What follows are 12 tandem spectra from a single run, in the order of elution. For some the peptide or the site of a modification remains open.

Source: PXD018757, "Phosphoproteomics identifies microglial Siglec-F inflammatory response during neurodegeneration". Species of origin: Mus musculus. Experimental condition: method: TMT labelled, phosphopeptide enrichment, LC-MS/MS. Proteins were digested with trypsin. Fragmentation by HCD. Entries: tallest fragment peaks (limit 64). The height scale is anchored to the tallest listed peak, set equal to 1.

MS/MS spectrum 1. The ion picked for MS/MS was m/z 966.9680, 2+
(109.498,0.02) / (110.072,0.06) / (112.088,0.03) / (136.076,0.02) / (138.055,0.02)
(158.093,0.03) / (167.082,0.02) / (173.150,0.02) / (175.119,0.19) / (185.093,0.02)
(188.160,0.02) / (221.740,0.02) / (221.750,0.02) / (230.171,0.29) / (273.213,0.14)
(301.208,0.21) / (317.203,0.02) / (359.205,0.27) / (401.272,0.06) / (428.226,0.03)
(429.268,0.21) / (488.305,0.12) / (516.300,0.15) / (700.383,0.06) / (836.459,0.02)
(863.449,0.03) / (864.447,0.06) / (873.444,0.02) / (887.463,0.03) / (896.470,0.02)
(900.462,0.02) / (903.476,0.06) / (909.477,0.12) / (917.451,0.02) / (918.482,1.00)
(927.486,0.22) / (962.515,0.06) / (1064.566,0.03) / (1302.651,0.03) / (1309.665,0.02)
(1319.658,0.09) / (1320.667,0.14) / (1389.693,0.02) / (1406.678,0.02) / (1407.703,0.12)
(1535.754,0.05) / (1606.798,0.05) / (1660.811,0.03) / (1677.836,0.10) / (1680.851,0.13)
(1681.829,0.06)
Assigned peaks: 112.088 = imm. R-NH3; 136.076 = imm. Y; 158.093 = y1-NH3; 175.119 = y1; 230.171 = whole tag; 273.213 = a1; 301.208 = b1; 359.205 = y3; 401.272 = a2; 428.226 = y4-H3PO4; 429.268 = b2; 488.305 = a3; 516.300 = b3; 700.383 = b5; 863.449 = b6; 873.444 = y9-H3PO4; 962.515 = b7; 1319.658 = y13-H3PO4; 1320.667 = y13-H3PO4 isotope
Rank 1: [+229.1629]-AQSPSYVTSTGVS[+79.9663]PSR (confidence 0.90)
Mass error: +1.1 ppm

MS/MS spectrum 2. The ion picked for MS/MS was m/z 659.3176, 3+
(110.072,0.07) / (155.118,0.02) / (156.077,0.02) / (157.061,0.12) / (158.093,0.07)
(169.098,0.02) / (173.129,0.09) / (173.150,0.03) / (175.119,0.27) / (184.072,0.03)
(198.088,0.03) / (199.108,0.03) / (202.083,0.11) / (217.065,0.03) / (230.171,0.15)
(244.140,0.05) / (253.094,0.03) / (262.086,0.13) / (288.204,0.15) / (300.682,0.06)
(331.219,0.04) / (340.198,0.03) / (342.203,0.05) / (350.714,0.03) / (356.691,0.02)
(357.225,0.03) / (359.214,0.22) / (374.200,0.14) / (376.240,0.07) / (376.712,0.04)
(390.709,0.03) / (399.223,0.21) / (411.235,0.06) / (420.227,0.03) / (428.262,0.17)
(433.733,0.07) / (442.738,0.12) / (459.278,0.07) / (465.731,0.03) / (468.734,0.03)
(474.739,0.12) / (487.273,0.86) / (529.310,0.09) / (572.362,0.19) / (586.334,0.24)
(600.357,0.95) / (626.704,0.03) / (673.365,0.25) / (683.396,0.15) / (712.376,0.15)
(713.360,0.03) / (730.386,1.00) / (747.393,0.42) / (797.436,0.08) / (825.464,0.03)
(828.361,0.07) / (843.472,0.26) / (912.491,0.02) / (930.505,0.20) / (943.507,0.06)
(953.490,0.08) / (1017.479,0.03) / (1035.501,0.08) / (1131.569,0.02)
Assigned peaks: 158.093 = y1-NH3; 175.119 = y1; 184.072 = int. NS-H2O; 202.083 = int. NS; 230.171 = whole tag; 262.086 = int. M[+15.9949]N; 288.204 = y2; 331.219 = a1; 357.225 = y3-H3PO4; 359.214 = b1; 428.262 = y4-H3PO4; 459.278 = a2; 487.273 = b2; 529.310 = y5-H3PO4; 572.362 = a3; 586.334 = y6-H3PO4; 600.357 = b3; 673.365 = y7-H3PO4; 683.396 = b4-CH4SO; 730.386 = y8-H3PO4; 747.393 = b4; 797.436 = b5-CH4SO; 828.361 = y8; 843.472 = y9-H3PO4; 930.505 = y10-H3PO4; 1035.501 = b7
Rank 1: [+229.1629]-EQLM[+15.9949]NSSLGSGTAS[+79.9663]LR (confidence 0.98)
Mass error: +1.3 ppm

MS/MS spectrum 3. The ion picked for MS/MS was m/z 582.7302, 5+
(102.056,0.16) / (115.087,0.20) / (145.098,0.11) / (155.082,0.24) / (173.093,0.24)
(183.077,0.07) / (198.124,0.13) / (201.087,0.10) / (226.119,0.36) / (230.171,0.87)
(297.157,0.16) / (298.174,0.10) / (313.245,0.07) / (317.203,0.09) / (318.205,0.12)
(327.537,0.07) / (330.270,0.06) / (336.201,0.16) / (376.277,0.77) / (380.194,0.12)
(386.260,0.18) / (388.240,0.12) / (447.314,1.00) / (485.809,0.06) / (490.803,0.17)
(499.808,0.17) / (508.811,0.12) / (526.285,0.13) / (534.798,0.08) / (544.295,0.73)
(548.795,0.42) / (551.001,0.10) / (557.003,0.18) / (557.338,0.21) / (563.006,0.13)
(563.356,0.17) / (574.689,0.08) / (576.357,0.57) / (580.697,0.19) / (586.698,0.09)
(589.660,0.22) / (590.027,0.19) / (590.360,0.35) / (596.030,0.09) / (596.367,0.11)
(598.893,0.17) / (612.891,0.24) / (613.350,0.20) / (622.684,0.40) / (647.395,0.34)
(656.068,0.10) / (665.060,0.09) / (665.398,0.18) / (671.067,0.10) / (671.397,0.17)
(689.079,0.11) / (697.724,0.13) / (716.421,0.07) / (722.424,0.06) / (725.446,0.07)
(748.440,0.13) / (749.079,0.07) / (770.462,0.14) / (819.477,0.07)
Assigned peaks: 102.056 = imm. E; 230.171 = whole tag; 297.157 = int. PQA; 317.203 = b1; 376.277 = y1; 388.240 = b2; 447.314 = y2; 499.808 = b6-H3PO4++; 544.295 = b4-H3PO4; 548.795 = b6++; 576.357 = y3; 589.660 = b10+++; 622.684 = b11+++; 647.395 = y4; 671.397 = int. K[+229.1629]PDT; 697.724 = b13+++; 748.440 = y5; 770.462 = int. PDTK[+229.1629]V; 819.477 = y6
Rank 1: [+229.1629]-SASS[+79.9663]PK[+229.1629]PDTK[+229.1629]VPQATAEAK[+229.1629] (confidence 0.70) or [+229.1629]-SAS[+79.9663]SPK[+229.1629]PDTK[+229.1629]VPQATAEAK[+229.1629] (confidence 0.25)
The fragments leave the site open.

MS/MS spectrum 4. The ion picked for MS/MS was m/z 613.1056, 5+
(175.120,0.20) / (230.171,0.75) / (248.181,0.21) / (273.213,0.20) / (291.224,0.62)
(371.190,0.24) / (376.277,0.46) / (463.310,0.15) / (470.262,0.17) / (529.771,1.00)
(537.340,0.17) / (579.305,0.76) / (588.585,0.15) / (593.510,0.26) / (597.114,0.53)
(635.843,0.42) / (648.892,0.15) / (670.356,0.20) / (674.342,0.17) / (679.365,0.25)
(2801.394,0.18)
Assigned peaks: 230.171 = whole tag; 376.277 = y1; 463.310 = y2; 529.771 = b7++; 537.340 = y6-H3PO4++; 579.305 = b8++; 593.510 = prec-H3PO4^5; 635.843 = b9++; 670.356 = b10-H2O++; 679.365 = b10++
Rank 1: [+229.1629]-SPERTEEVLSPDGS[+79.9663]PSK[+229.1629]S[+79.9663]PSK[+229.1629] (confidence 0.45) or [+229.1629]-SPERTEEVLSPDGS[+79.9663]PS[+79.9663]K[+229.1629]SPSK[+229.1629] (confidence 0.15) or [+229.1629]-SPERTEEVLS[+79.9663]PDGSPSK[+229.1629]S[+79.9663]PSK[+229.1629] (confidence 0.15) or [+229.1629]-SPERTEEVLSPDGSPS[+79.9663]K[+229.1629]S[+79.9663]PSK[+229.1629] (confidence 0.05)
The fragments leave the site open.

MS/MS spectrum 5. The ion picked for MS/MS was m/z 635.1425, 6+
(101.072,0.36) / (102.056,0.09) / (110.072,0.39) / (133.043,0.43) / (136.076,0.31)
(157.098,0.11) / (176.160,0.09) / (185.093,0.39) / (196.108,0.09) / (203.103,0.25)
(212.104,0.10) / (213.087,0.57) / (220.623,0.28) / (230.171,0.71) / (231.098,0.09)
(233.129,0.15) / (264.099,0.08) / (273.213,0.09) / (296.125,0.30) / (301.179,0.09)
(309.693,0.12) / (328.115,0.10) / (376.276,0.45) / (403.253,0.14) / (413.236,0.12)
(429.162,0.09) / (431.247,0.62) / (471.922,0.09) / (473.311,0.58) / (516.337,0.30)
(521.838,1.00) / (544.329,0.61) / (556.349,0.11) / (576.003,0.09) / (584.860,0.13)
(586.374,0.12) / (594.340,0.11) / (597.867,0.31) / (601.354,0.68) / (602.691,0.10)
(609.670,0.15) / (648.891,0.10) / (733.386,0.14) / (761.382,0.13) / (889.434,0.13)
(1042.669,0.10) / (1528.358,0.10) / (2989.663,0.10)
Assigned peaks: 101.072 = imm. Q; 102.056 = imm. E; 133.043 = imm. C(cam); 136.076 = imm. Y; 157.098 = int. SP-CO; 185.093 = int. SP; 203.103 = int. TE-CO; 213.087 = int. DP; 230.171 = whole tag; 231.098 = int. TE; 328.115 = int. DPD; 376.276 = y1; 403.253 = a3; 413.236 = b3-H2O; 429.162 = int. TDPD; 431.247 = b3; 473.311 = y4++; 516.337 = a4; 521.838 = y5++; 544.329 = b4; 556.349 = y6-H3PO4++; 601.354 = b5; 733.386 = a6; 761.382 = b6; 889.434 = b7; 1042.669 = y5
Rank 1: [+229.1629]-GGSLGC[+57.0215]QTETDPDTQSPPYM[+15.9949]GATS[+79.9663]PPK[+229.1629]DK[+229.1629] (confidence 0.55) or [+229.1629]-GGSLGC[+57.0215]QTETDPDTQS[+79.9663]PPYM[+15.9949]GATSPPK[+229.1629]DK[+229.1629] (confidence 0.15) or [+229.1629]-GGSLGC[+57.0215]QTETDPDTQSPPY[+79.9663]M[+15.9949]GATSPPK[+229.1629]DK[+229.1629] (confidence 0.10)
The fragments leave the site open.

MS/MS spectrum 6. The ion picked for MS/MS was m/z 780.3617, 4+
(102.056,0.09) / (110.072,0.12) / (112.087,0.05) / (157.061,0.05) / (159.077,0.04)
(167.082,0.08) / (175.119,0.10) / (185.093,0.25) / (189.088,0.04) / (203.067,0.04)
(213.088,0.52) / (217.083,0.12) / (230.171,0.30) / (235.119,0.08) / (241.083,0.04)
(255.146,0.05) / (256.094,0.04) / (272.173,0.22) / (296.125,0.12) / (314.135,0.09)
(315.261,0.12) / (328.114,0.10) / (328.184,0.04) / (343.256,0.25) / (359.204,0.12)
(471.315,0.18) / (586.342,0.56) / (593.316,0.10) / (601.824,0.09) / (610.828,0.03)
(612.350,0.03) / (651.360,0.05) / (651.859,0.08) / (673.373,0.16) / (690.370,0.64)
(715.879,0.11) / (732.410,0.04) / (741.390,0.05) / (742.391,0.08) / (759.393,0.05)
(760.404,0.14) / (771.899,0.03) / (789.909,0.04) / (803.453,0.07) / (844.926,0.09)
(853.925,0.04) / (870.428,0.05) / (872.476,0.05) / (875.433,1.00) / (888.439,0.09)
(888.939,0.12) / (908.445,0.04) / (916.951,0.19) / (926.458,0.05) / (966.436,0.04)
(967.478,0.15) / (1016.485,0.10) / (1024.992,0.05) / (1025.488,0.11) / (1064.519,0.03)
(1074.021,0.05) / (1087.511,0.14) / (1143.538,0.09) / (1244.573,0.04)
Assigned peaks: 102.056 = imm. E; 110.072 = imm. H; 112.087 = imm. R-NH3; 159.077 = int. TG; 167.082 = int. SP-H2O; 175.119 = y1; 185.093 = int. SP; 189.088 = int. DT-CO; 203.067 = int. DS; 213.088 = int. DP; 217.083 = int. DT; 230.171 = whole tag; 235.119 = int. PH; 255.146 = y2-NH3; 272.173 = y2; 296.125 = int. PDT-H2O; 314.135 = int. PDT; 315.261 = a1; 328.114 = int. DPD; 343.256 = b1; 359.204 = y3; 471.315 = b2; 586.342 = b3; 593.316 = y5; 601.824 = y11-H3PO4++; 651.360 = y12-H3PO4++; 673.373 = b4; 690.370 = y6; 715.879 = y13-H3PO4++; 732.410 = a5; 742.391 = b5-H2O; 759.393 = y7-H3PO4; 760.404 = b5; 844.926 = y15-H3PO4++; 872.476 = y8-H3PO4; 875.433 = b6; 888.439 = y16-H3PO4++; 888.939 = y16-H3PO4++ isotope; 916.951 = y17-H3PO4++; 967.478 = y18-H3PO4++; 1024.992 = y19-H3PO4++; 1025.488 = y19-H3PO4++ isotope; 1087.511 = b8
Rank 1: [+229.1629]-LQDSSDPDTGSEEEVSSRLS[+79.9663]PPHSPR (confidence 0.98)
Mass error: +2.8 ppm

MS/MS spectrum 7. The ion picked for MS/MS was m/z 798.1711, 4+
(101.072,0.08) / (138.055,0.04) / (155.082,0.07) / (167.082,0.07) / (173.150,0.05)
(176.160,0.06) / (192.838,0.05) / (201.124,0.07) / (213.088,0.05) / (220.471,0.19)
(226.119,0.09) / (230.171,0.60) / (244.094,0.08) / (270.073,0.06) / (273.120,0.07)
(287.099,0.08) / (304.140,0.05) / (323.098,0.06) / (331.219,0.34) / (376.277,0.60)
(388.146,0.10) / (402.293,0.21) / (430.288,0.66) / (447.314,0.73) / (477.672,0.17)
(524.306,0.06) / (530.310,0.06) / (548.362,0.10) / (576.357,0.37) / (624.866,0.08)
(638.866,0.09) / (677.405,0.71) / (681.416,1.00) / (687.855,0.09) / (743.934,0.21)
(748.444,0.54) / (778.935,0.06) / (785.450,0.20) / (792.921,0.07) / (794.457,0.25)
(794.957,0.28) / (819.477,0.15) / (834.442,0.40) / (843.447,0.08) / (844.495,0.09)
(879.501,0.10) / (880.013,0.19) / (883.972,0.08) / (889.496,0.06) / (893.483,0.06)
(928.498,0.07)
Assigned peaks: 101.072 = imm. Q; 201.124 = int. TV; 230.171 = whole tag; 244.094 = int. DQ; 273.120 = int. TGN; 287.099 = int. GND; 331.219 = b1; 376.277 = y1; 388.146 = int. TGND; 402.293 = a2; 430.288 = b2; 447.314 = y2; 576.357 = y3; 638.866 = b11-H3PO4++; 677.405 = y4; 681.416 = b5-H3PO4; 687.855 = b11++; 743.934 = b13-H3PO4++; 748.444 = y5; 792.921 = b13++; 794.457 = b14-H3PO4++; 794.957 = b14-H3PO4++ isotope; 819.477 = y6; 834.442 = b14-H2O++; 843.447 = b14++; 883.972 = b15-H2O++; 928.498 = b16++
Rank 1: [+229.1629]-TVPAT[+79.9663]PPRTGSPLTVATGNDQAATEAK[+229.1629] (confidence 0.85) or [+229.1629]-TVPATPPRTGS[+79.9663]PLTVATGNDQAATEAK[+229.1629] (confidence 0.10)
The fragments leave the site open.
Mass error: +2.2 ppm
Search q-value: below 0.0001

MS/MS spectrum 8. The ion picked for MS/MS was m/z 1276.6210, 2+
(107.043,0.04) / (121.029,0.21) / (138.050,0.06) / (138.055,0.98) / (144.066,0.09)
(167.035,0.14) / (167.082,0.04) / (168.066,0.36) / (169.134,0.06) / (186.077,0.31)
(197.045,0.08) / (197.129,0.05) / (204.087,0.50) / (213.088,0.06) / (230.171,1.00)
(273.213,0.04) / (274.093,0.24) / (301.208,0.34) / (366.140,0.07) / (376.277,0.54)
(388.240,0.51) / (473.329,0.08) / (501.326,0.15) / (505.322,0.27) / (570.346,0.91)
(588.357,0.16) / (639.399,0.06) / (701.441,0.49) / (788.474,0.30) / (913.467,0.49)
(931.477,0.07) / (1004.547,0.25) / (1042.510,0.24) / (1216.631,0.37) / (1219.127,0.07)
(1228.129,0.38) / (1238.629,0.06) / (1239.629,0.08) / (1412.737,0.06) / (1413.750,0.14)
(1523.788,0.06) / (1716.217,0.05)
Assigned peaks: 169.134 = int. PV-CO; 197.129 = int. PV; 213.088 = int. PD; 230.171 = whole tag; 273.213 = a1; 301.208 = b1; 376.277 = y1; 388.240 = b2; 473.329 = a3; 501.326 = b3; 505.322 = y2; 570.346 = b4-H3PO4; 701.441 = y4; 788.474 = y5; 913.467 = b7-H3PO4; 1004.547 = y7; 1042.510 = b8-H3PO4; 1216.631 = y9; 1238.629 = b10-H3PO4; 1239.629 = b10-H3PO4 isotope; 1523.788 = y12-H2O
Rank 1: [+229.1629]-ASLS[+79.9663]PMDEPVPDSESPVEK[+229.1629] (confidence 0.99)
Mass error: +4.1 ppm
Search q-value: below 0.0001

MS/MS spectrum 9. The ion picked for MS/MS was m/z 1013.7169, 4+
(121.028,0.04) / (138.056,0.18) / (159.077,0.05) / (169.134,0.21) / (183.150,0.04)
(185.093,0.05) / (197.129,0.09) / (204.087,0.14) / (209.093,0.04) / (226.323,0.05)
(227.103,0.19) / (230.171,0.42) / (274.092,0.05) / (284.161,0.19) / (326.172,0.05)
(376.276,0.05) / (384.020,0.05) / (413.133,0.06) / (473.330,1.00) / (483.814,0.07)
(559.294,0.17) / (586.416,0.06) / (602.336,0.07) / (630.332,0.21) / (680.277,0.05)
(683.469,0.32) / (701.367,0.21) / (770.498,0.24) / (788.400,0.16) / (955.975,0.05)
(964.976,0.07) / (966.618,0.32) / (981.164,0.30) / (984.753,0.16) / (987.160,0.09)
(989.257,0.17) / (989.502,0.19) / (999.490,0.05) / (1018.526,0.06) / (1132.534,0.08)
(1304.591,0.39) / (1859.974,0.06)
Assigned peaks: 159.077 = int. AS; 169.134 = int. PV-CO; 185.093 = int. PS; 197.129 = int. PV; 209.093 = int. EP-H2O; 227.103 = int. EP; 230.171 = whole tag; 284.161 = int. PVS; 326.172 = int. PEV; 376.276 = y1; 473.330 = y2; 483.814 = y7++; 559.294 = b3; 586.416 = y3; 602.336 = a4; 630.332 = b4; 683.469 = y4; 701.367 = b5; 770.498 = y5; 788.400 = b6; 966.618 = y7; 999.490 = b9-H2O; 1132.534 = b10; 1304.591 = b12
Rank 1: [+229.1629]-AEEAASASADGDPSGEEEEPEVTS[+79.9663]SDTGAPVSPLPK[+229.1629] (confidence 0.20) or [+229.1629]-AEEAASASADGDPSGEEEEPEVTSS[+79.9663]DTGAPVSPLPK[+229.1629] (confidence 0.20) or [+229.1629]-AEEAASASADGDPS[+79.9663]GEEEEPEVTSSDTGAPVSPLPK[+229.1629] (confidence 0.15) or [+229.1629]-AEEAASASADGDPSGEEEEPEVTSSDT[+79.9663]GAPVSPLPK[+229.1629] (confidence 0.15)
The fragments leave the site open.

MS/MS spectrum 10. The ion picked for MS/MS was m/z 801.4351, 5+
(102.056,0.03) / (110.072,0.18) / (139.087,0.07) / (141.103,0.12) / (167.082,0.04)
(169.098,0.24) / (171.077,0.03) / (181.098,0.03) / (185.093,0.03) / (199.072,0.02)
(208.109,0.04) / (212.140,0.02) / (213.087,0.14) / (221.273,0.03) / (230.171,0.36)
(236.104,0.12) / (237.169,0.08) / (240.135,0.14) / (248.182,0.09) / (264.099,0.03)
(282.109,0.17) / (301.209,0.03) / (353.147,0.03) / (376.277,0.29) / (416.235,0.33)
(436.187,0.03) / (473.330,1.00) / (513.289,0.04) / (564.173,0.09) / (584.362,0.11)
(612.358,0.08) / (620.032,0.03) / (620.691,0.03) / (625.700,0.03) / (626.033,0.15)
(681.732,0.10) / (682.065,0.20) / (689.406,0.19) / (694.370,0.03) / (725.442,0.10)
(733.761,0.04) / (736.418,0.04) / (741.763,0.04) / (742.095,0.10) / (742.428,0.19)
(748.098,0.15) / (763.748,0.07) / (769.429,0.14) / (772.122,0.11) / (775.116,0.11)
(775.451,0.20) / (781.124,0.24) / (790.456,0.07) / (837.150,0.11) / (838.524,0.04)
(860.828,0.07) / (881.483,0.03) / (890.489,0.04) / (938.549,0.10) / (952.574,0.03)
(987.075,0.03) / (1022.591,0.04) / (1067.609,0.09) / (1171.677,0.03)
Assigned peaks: 102.056 = imm. E; 110.072 = imm. H; 230.171 = whole tag; 237.169 = y2++; 240.135 = int. PAA; 301.209 = b1; 376.277 = y1; 416.235 = b2; 473.330 = y2; 513.289 = b3; 564.173 = int. PSS[+79.9663]PD; 584.362 = y3-H2O; 612.358 = b4; 625.700 = b13+++; 681.732 = b15+++; 682.065 = b15+++ isotope; 689.406 = y4; 694.370 = b11-NH3++; 725.442 = b5; 790.456 = y5; 838.524 = b6; 952.574 = b7
Rank 1: [+229.1629]-ADPVLLNNHSNLK[+229.1629]PAPTVPAAPSS[+79.9663]PDATSEPK[+229.1629] (confidence 0.55) or [+229.1629]-ADPVLLNNHSNLK[+229.1629]PAPTVPAAPS[+79.9663]SPDATSEPK[+229.1629] (confidence 0.15) or [+229.1629]-ADPVLLNNHS[+79.9663]NLK[+229.1629]PAPTVPAAPSSPDATSEPK[+229.1629] (confidence 0.15) or [+229.1629]-ADPVLLNNHSNLK[+229.1629]PAPT[+79.9663]VPAAPSSPDATSEPK[+229.1629] (confidence 0.05)
The fragments leave the site open.

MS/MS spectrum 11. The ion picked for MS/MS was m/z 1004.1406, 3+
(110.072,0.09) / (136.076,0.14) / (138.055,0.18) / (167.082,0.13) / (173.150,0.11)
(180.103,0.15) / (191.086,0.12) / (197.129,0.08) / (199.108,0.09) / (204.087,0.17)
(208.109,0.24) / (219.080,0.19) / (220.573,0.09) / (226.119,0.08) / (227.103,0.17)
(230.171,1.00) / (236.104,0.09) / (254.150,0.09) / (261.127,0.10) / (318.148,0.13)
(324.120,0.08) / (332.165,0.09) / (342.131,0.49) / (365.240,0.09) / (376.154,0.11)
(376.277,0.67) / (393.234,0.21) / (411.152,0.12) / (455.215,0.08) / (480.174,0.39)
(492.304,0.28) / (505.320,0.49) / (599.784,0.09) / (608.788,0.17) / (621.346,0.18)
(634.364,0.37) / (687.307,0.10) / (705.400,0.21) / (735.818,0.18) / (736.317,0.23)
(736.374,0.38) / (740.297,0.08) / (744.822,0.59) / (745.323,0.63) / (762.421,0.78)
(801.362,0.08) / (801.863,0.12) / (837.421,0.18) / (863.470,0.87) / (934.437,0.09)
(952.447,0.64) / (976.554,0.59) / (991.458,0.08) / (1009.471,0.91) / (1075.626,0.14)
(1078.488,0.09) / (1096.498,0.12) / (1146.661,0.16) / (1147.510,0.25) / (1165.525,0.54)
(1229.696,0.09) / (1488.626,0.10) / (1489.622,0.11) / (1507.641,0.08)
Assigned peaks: 136.076 = imm. Y; 191.086 = int. M[+15.9949]A-CO; 199.108 = int. PE-CO; 219.080 = int. M[+15.9949]A; 227.103 = int. PE; 230.171 = whole tag; 261.127 = int. LM[+15.9949]; 318.148 = int. M[+15.9949]AV; 324.120 = int. PED-H2O; 332.165 = int. LM[+15.9949]A; 342.131 = int. PED; 365.240 = a1; 376.154 = int. DLM[+15.9949]; 376.277 = y1; 393.234 = b1; 455.215 = int. PEDL; 492.304 = b2; 505.320 = y2; 621.346 = b3; 634.364 = y3; 705.400 = y4; 736.374 = b4; 762.421 = y5; 837.421 = b5; 863.470 = y6; 934.437 = b6-H2O; 952.447 = b6; 976.554 = y7; 991.458 = b7-H2O; 1009.471 = b7; 1075.626 = y8; 1078.488 = b8-H2O; 1096.498 = b8; 1146.661 = y9; 1165.525 = b9-H3PO4; 1229.696 = y10-CH4SO
Rank 1: [+229.1629]-YVEDTDGSS[+79.9663]PEDLM[+15.9949]AVLTGAEEK[+229.1629] (confidence 0.95)
Mass error: +6.0 ppm
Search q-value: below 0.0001

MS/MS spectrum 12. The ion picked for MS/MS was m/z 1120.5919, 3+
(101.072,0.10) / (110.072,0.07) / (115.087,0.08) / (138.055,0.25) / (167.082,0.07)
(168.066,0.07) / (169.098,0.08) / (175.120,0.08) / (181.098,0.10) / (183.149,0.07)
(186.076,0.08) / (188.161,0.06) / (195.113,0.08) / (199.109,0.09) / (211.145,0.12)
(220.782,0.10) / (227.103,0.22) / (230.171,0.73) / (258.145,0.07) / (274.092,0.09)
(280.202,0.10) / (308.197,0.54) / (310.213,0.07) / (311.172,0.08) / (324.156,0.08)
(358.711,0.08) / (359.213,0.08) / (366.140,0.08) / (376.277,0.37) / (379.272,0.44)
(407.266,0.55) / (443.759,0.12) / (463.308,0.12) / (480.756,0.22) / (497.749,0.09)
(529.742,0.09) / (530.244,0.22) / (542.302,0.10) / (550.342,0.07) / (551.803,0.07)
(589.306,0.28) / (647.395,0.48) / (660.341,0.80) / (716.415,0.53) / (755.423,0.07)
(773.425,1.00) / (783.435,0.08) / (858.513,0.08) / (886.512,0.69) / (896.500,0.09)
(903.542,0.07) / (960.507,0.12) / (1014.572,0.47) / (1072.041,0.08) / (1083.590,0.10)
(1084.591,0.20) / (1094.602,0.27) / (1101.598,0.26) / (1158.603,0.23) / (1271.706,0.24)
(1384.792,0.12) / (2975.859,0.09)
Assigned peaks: 101.072 = imm. Q; 181.098 = int. PT-H2O; 183.149 = int. PL-CO; 195.113 = int. PP; 199.109 = int. PT; 211.145 = int. PL; 227.103 = int. PE; 230.171 = whole tag; 258.145 = int. SIG; 308.197 = int. PPL; 310.213 = int. PLV; 324.156 = int. PEP; 358.711 = y5-H3PO4++; 359.213 = b1; 376.277 = y1; 407.266 = int. PPLV; 463.308 = y2; 480.756 = y7-H3PO4++; 529.742 = y7++; 550.342 = y3; 589.306 = b3; 647.395 = y4; 660.341 = b4; 716.415 = y5-H3PO4; 773.425 = b5; 858.513 = a6; 886.512 = b6; 960.507 = y7-H3PO4; 1014.572 = b7; 1083.590 = b8-H2O; 1101.598 = b8; 1158.603 = y9-H3PO4; 1271.706 = b10; 1384.792 = b11
Rank 1: [+229.1629]-ETEALLQSIGISPEPPLVPTPM[+15.9949]S[+79.9663]PSSK[+229.1629] (confidence 0.99)
Mass error: +4.5 ppm
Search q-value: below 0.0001